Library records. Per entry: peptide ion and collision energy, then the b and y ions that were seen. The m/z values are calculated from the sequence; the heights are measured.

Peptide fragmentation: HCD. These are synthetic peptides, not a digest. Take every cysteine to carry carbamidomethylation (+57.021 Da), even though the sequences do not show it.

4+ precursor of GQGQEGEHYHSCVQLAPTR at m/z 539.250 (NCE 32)
373.219,100 y3+
444.257,56 y4+
557.341,55 y5+
186.087,43 b2+
685.399,30 y6+
799.326,26 b14++
656.971,18 y17+++
187.113,16 y3++
735.297,16 b13++
827.891,16 y14++
175.119,15 y1+
892.413,13 y15++
685.763,8 b12++
686.274,6 b7+
605.747,5 b11++
734.859,5 y12++
784.468,5 y7+
855.868,5 b15++
243.109,4 b3+
1031.530,4 y9+
222.632,3 y4++
276.167,3 y2+
490.534,3 b13+++
562.231,3 b10++
584.798,3 y10++
595.278,2 y15+++
944.498,2 y8+
1210.487,2 b11+

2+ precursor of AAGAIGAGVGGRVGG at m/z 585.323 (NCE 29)
786.422,100 y10+
271.140,55 b4+
658.363,41 y8+
502.273,32 y6+
899.506,26 y11+
200.103,20 b3+
729.400,19 y9+
384.224,15 b5+
601.342,9 y7+
441.246,7 b6+
450.257,7 y11++
143.081,5 b2+
445.252,5 y5+
512.283,5 b7+
1027.564,4 y13+
569.304,3 b8+
668.373,3 b9+
469.762,2 b12++
519.296,2 b13++
970.543,2 y12+
232.129,1 y3+
514.286,1 y13++
938.517,1 b12+

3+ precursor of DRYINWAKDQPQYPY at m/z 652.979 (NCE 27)
279.134,100 y2+
839.902,24 b13++
758.371,15 b12++
645.815,13 b10++
919.442,13 b7+
442.197,11 y3+
848.405,9 b6+
548.283,8 b4+
662.326,8 b5+
182.081,6 y1+
667.309,3 y5+
694.341,3 b11++
581.786,2 b9++
1290.623,2 b10+
272.135,1 b2+
435.199,1 b3+
1047.537,1 b8+
1162.564,1 b9+

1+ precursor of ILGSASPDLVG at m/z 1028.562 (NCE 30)
500.271,100 y5+
741.378,37 b8+
587.304,26 y6+
854.462,23 b9+
227.175,17 b2+
529.298,17 b6+
442.266,8 b5+
284.197,7 b3+

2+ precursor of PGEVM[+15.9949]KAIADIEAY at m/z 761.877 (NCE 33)
514.758,100 b10++
182.081,97 y1+
253.118,59 y2+
284.124,33 b3+
1028.508,28 b10+
383.193,26 b4+
530.228,26 b5+
729.360,25 b7+
571.300,22 b11++
842.444,21 b8+
635.821,18 b12++
658.323,18 b6+
155.081,16 b2+
913.481,15 b9+
457.244,12 b9++
1141.592,12 b11+
671.340,10 b13++
421.726,8 b8++
365.184,7 b7++
382.161,7 y3+
1270.635,6 b12+
1140.561,3 y10+
495.245,2 y4+
570.784,2 y10++
993.525,2 y9+
1341.672,2 b13+
865.430,1 y8+

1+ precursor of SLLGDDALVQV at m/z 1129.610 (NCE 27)
785.404,100 b8+
672.320,90 b7+
884.472,59 b9+
486.256,25 b5+
246.145,18 y2+
601.283,13 b6+
1012.531,13 b10+
345.213,10 y3+

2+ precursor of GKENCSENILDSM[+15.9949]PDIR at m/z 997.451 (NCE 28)
288.203,100 y2+
734.350,60 y6+
962.461,53 y8+
500.283,46 y4+
1260.552,35 b11+
849.377,33 y7+
1032.442,28 b9+
175.119,19 y1+
1145.526,19 b10+
186.124,14 b2+
1075.545,14 y9+
1189.588,13 y10+
315.166,11 b3+
805.315,11 b7+
919.357,11 b8+
647.318,9 y5+
429.209,5 b4+
1706.700,5 b15+
589.240,4 b5+
968.941,4 y16++
1347.584,4 b12+

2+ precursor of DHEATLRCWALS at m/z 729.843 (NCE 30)
620.780,100 b10++
253.093,99 b2+
382.136,47 b3+
1206.594,36 y10+
1077.551,33 y9+
585.261,32 b9++
677.322,27 b11++
1006.514,16 y8+
219.134,15 y2+
453.173,14 b4+
1240.553,14 b10+
492.222,12 b8++
672.330,10 y11++
792.382,8 y6+
905.466,8 y7+
554.221,5 b5+
823.406,5 b7+
983.436,5 b8+
110.071,4 Imm-H
1169.516,4 b9+
453.237,2 y7++
106.050,1 y1+
667.305,1 b6+

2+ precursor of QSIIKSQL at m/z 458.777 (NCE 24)
132.102,100 y1+
475.287,57 y4+
588.372,49 y5+
701.456,29 y6+
216.098,20 b2+
788.488,13 y7+
347.193,9 y3+
657.393,8 b6+
351.231,7 y6++
329.182,6 b3+
260.160,3 y2+
294.689,2 y5++
442.266,2 b4+

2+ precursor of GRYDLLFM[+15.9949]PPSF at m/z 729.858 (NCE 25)
447.224,100 y4+
1012.492,93 b8+
865.457,18 b7+
594.259,10 y5+
718.388,8 b6+
506.750,7 b8++
350.171,5 y3+
605.304,4 b5+
555.276,3 b9++
433.232,2 b7++
492.220,2 b4+
603.802,2 b10++
647.318,2 b11++
741.328,2 y6+
166.086,1 y1+

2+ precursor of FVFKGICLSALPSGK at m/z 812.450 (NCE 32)
388.219,100 y4+
1102.593,37 y11+
247.144,27 b2+
689.382,24 y13++
615.847,21 y12++
932.487,20 y9+
1236.681,15 b11+
204.134,11 y2+
501.303,11 y5+
1230.688,11 y12+
572.340,10 y6+
659.372,10 y7+
1123.597,10 b10+
147.113,9 y1+
1045.571,7 y10+
1377.756,7 y13+
291.166,6 y3+
692.413,6 b6+
772.456,6 y8+
965.528,6 b8+
394.213,3 b3+
579.329,3 b5+
522.307,2 b4+

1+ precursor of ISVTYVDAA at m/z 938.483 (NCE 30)
201.123,100 b2+
401.239,92 b4+
564.303,52 b5+
300.192,39 b3+
276.119,36 y3+
161.092,26 y2+
663.371,20 b6+
778.398,20 b7+
538.251,16 y5+
375.187,15 y4+

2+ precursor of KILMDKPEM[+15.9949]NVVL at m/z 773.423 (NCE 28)
658.341,100 b11++
707.875,77 b12++
608.807,27 b10++
601.338,23 b5+
355.270,16 b3+
729.433,15 b6+
242.186,14 b2+
1304.659,13 y11+
231.170,12 y2+
486.311,12 b4+
817.412,8 y7+
1191.575,8 y10+
551.785,6 b9++
945.507,6 y8+
1417.743,5 y12+
955.528,4 b8+
1102.563,4 b9+
1315.675,4 b11+
132.102,2 y1+

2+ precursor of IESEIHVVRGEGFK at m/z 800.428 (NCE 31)
1028.564,100 y9+
679.365,94 y12++
792.436,62 y7+
891.505,57 y8+
743.886,38 y13++
459.209,37 b4+
243.134,33 b2+
514.785,33 y9++
571.327,30 y10++
709.352,28 b6+
1357.722,26 y12+
1141.648,24 y10+
808.420,23 b7+
351.203,21 y3+
693.368,21 y6+
330.166,19 b3+
727.375,18 b13++
537.267,17 y5+
1249.654,14 b11+
147.113,13 y1+
653.841,12 b12++
635.849,10 y11++
572.293,9 b5+
907.488,8 b8+
1063.589,8 b9+
1306.675,7 b12+
1453.743,7 b13+
294.181,6 y2+
625.330,6 b11++
1270.690,6 y11+
1486.765,4 y13+
480.245,3 y4+
532.298,2 b9++
1120.611,2 b10+